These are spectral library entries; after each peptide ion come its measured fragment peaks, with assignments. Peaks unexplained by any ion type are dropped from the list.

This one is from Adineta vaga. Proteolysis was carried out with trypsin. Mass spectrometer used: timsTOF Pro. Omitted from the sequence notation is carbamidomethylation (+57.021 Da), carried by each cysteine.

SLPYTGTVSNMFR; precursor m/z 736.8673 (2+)
<pre>
233.128;4.25 "int. PY-CO"
261.126;2.95 "int. PY"
265.120;3.95 "int. YT"
344.164;2.42 "int. PYT-H2O"
362.173;3.09 "int. PYT"
562.291;3.46 "b5"
601.298;2.87 "b6-H2O"
619.311;2.49 "b6"
627.801;20.42 "y11-H2O^2"
654.300;14.48 "y5"
753.373;10.17 "y6"
854.417;7.44 "y7"
911.440;26.42 "y8"
994.481;2.71 "y9-H2O"
1012.486;39.84 "y9"
1175.555;11.66 "y10"
1272.607;100.00 "y11"
</pre>
Probability correct: 99%

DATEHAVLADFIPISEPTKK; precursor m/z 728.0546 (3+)
<pre>
454.731;2.63 "b9^2"
473.312;5.54 "y4"
602.348;2.60 "y5"
689.383;20.72 "y6"
724.328;18.09 "b7"
802.470;9.74 "y7"
837.412;7.50 "b8"
899.522;100.00 "y8"
908.446;7.79 "b9"
1012.601;3.69 "y9"
1023.477;46.46 "b10"
1142.551;8.09 "a11"
1152.536;2.21 "b11-H2O"
1170.544;28.83 "b11"
1283.628;5.92 "b12"
</pre>
Probability correct: 99%

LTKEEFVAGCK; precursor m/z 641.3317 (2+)
<pre>
435.195;4.28 "y4"
472.277;6.73 "b4"
534.268;17.37 "y5"
601.327;3.78 "b5"
681.339;8.06 "y6"
748.389;3.63 "b6"
810.385;11.78 "y7"
847.459;3.53 "b7"
939.425;20.69 "y8"
1067.517;5.23 "y9"
1168.571;23.32 "y10"
1281.650;100.00 "prec"
</pre>
Probability correct: 99%

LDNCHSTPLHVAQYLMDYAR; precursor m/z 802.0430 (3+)
<pre>
409.220;1.24 "y3"
640.252;1.18 "b5"
655.286;2.59 "y5"
737.346;1.93 "b13^2"
768.371;1.33 "y6"
828.328;1.53 "b7"
931.433;2.46 "y7"
1059.498;2.70 "y8"
1130.531;3.81 "y9"
1175.528;7.27 "b10"
1274.592;4.92 "b11"
1345.633;2.86 "b12"
1576.790;1.63 "y13"
1901.938;2.25 "y16"
2176.009;2.27 "y18"
2404.117;100.00 "prec"
</pre>
Probability correct: 99%

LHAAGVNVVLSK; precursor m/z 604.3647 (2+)
<pre>
223.155;5.24 "a2"
251.151;28.08 "b2"
322.187;16.46 "b3"
347.229;13.29 "y3"
393.228;5.61 "b4"
446.303;15.30 "y4"
450.248;8.70 "b5"
521.320;11.63 "a6"
549.318;18.41 "b6"
659.414;13.00 "y6"
663.355;28.27 "b7"
762.426;51.27 "b8"
815.497;35.08 "y8"
843.473;12.05 "b9-H2O"
861.497;28.32 "b9"
886.538;50.24 "y9"
957.538;8.85 "b10-NH3"
957.574;100.00 "y10"
974.578;7.82 "b10"
1094.637;94.48 "y11"
1207.721;83.15 "prec"
</pre>
Probability correct: 99%